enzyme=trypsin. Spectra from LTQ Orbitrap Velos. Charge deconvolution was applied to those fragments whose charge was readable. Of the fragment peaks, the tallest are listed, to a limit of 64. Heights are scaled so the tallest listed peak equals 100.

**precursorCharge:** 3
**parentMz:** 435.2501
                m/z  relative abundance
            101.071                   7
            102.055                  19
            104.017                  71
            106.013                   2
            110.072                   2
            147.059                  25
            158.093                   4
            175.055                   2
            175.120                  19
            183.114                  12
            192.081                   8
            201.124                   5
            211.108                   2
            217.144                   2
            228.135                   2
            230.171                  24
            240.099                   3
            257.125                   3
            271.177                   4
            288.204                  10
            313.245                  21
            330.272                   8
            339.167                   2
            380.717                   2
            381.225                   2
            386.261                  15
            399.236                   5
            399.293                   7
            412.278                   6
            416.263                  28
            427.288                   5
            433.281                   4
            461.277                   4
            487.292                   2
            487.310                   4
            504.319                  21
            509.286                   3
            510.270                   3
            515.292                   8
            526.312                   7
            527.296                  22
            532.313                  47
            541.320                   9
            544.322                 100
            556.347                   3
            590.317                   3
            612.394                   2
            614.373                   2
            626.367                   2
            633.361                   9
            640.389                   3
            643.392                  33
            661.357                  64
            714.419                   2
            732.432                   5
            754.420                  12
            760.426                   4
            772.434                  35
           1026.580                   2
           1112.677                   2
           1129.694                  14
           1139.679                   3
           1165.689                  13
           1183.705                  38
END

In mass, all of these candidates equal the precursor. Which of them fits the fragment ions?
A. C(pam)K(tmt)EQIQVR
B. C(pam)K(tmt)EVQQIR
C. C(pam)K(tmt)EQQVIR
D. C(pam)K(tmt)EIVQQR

B.

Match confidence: confident, 99%
Labelled peaks: Q immonium (101.071); E immonium (102.055); a1 (147.059); y1-NH3 (158.093); y1 (175.120); internal-VQ (228.135); cleaved tag (230.171); internal-QQ (257.125); y2-NH3 (271.177); y2 (288.204); b4++ (380.717); y3-NH3 (399.236); y3 (416.263); internal-K(tmt)E (487.310); a2 (504.319); b2-NH3 (515.292); y4-H2O (526.312); y4-NH3 (527.296); b2 (532.313); y4 (544.322); y7-H2O++ (556.347); y5-NH3 (626.367); a3 (633.361); y5 (643.392); b3 (661.357); a4 (732.432); y6-H2O (754.420); b4 (760.426); y6 (772.434); y7-NH3 (1112.677); y7 (1129.694)